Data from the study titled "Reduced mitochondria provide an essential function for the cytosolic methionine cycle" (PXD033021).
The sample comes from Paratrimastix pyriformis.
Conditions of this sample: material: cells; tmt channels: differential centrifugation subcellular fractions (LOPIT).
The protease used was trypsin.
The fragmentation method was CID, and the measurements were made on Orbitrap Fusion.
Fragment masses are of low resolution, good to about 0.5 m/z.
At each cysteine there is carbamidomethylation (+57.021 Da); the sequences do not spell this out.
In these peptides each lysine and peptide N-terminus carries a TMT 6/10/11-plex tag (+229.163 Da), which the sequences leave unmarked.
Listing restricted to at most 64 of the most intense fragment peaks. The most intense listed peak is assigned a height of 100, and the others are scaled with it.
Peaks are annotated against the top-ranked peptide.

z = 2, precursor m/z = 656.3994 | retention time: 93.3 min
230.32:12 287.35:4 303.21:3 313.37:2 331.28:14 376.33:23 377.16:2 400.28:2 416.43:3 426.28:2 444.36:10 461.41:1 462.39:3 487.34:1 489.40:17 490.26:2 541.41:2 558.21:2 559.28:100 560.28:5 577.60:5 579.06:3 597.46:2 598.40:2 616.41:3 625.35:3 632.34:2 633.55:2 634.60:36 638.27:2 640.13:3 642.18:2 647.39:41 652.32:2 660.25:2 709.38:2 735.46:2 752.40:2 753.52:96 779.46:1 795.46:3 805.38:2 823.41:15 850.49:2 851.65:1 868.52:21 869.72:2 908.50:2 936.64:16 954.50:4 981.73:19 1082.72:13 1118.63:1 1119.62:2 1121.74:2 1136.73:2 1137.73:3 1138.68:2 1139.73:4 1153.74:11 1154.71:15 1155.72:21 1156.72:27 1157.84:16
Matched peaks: y1 +K (376.33), y2 +L (489.40), y4 +TY (753.52), y5 +D (868.52), y6 +L (981.73), b1 +T (331.28), b2 +L (444.36), b3 +D (559.28), b5 +TY (823.41), b6 +L (936.64), y3-H2O (634.60), y5-H2O (850.49), b3-H2O (541.41), b5-H2O (805.38), a1 (303.21), a2 (416.43), a4 (632.34), a5 (795.46), a6 (908.50), precursor-H2O(2+) (647.39), y1 M+1 (377.16), y2 M+1 (490.26), b3 M+1 (560.28), y5-H2O M+1 (851.65)
Plausible peptides:
  TLDTYLK (prob. 99%)
Chemical formula: C55[13C]8H104N10[15N]2O17
Theoretical neutral mass: 1310.7851 Da
Precursor error: -0.7 ppm
Share of listed intensity explained: 70%
Backbone bonds with an ion: 5 of 6
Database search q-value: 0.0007
From protein: Vacuolar protein sorting-associated protein 35 (PAPYR_12477, A0ABQ8U1U7)
Residues: 290-296
Taxon: Paratrimastix pyriformis
Neutral mass: 1310.784 Da
Order taken from the database: T4-Y5